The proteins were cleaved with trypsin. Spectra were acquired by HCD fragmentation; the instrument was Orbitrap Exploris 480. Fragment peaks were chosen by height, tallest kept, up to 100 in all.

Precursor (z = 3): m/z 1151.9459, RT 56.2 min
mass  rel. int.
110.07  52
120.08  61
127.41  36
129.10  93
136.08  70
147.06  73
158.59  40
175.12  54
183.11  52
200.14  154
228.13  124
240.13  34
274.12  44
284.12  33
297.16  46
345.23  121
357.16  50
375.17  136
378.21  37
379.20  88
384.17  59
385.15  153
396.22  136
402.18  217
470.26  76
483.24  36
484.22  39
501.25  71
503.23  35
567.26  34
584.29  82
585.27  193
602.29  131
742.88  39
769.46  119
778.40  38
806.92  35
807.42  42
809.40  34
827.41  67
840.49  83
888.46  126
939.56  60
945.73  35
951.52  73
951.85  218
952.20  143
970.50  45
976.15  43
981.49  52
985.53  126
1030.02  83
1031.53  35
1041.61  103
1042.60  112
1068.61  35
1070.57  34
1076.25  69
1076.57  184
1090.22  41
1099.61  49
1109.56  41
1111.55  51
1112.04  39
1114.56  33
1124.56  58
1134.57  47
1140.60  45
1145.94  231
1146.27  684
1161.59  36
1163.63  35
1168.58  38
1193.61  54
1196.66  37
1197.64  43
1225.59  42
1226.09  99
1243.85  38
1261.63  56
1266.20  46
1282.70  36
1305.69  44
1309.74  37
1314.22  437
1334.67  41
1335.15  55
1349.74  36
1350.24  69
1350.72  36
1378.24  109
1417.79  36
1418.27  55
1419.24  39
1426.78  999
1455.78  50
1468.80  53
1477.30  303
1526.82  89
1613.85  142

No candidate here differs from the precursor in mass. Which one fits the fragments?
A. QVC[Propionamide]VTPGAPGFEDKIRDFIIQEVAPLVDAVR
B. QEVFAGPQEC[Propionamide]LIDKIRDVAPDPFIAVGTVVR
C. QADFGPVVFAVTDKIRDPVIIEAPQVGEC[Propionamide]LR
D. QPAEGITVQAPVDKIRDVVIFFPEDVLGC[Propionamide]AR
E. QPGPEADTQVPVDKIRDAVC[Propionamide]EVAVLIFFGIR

(A)
Matched b and y ions by option: 25 for A, 1 for B, 1 for C, 2 for D and 2 for E.

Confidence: 0.90
What each peak is: y1+ 175.12; y3+ 345.23; y7+ 769.46; y8+ 840.49; y9+ 939.56; y10+ 1068.61; y11+ 1196.66; y12+ 1309.74; y18++ 1041.61; y20++ 1163.63; y23++ 1314.22; y24++ 1349.74; y25++ 1378.24; y26++ 1426.78; y27++ 1477.30; y28++ 1526.82; y29++ 1613.85; b2+ 228.13; b3+ 402.18; b4+ 501.25; b5+ 602.29; b8+ 827.41; b10+ 981.49; b15++ 807.42; b21++ 1193.61; y23-NH3++ 1305.69; y26-H2O++ 1417.79; y26-NH3++ 1418.27; y27-NH3++ 1468.80; b3-H2O+ 384.17; b3-NH3+ 385.15; b4-H2O+ 483.24; b4-NH3+ 484.22; b5-H2O+ 584.29; b5-NH3+ 585.27; b8-H2O+ 809.40; b24-NH3++ 1334.67; a2+ 200.14; precursor-H2O+++ 1145.94; precursor-NH3+++ 1146.27; int(VC[Propionamide]) 274.12; int(C[Propionamide]VT-H2O) 357.16; int(C[Propionamide]VT) 375.17; int(IQEV) 470.26; imm(F) 120.08; y24++ 13C 1350.24